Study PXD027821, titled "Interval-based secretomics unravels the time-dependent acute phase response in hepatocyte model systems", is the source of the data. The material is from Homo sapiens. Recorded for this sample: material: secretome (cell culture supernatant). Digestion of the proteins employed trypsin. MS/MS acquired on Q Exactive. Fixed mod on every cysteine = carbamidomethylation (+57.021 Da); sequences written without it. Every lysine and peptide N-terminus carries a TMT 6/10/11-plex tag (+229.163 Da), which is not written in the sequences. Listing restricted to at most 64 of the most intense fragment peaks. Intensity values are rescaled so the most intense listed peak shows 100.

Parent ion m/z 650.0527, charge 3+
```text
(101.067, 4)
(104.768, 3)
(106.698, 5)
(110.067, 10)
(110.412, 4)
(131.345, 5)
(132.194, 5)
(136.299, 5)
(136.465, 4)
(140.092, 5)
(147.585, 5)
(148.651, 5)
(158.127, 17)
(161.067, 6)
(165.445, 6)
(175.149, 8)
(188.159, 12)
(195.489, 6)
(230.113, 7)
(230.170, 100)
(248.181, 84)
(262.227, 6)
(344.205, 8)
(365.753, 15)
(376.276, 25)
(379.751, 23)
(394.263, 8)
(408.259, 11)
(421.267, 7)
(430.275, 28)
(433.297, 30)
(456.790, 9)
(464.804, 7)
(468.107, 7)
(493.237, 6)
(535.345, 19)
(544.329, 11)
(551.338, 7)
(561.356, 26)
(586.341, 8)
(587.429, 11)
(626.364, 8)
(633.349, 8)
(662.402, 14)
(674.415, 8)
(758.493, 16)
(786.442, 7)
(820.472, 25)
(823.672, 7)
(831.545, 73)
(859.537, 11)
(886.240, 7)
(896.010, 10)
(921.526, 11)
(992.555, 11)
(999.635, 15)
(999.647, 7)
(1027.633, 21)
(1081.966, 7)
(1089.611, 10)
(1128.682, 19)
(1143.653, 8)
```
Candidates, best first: {"KGNTPATGTTQGK": "secure"}
Molecular formula: C75[13C]12H149N20[15N]3O26 | Precursor mass error: +0.3 ppm | Backbone bonds with an ion: 10 of 12 | From protein: Ribosome-binding protein 1 (RRBP1, Q9P2E9) | Protein positions: 188-200 | Protein's organism: Homo sapiens | Precursor neutral mass: 1947.136 Da | Cleavage: one end was not made by the enzyme | Residues the ladder does not order: G2-N3, G8-T9
Marked peaks: ATG internal at 230.11, whole tag at 230.17, y1 at 376.28, b3++ at 379.75, b4-H2O++ at 421.27, b4++ at 430.28, y2 at 433.30, y3-NH3 at 544.33, y3 at 561.36, b1 at 587.43, y4 at 662.40, b3 at 758.49, y6 at 820.47, a4 at 831.55, b4 at 859.54, y7 at 921.53, y8 at 992.56, a6 at 999.64, b6 at 1027.63, y9 at 1089.61, b7 at 1128.68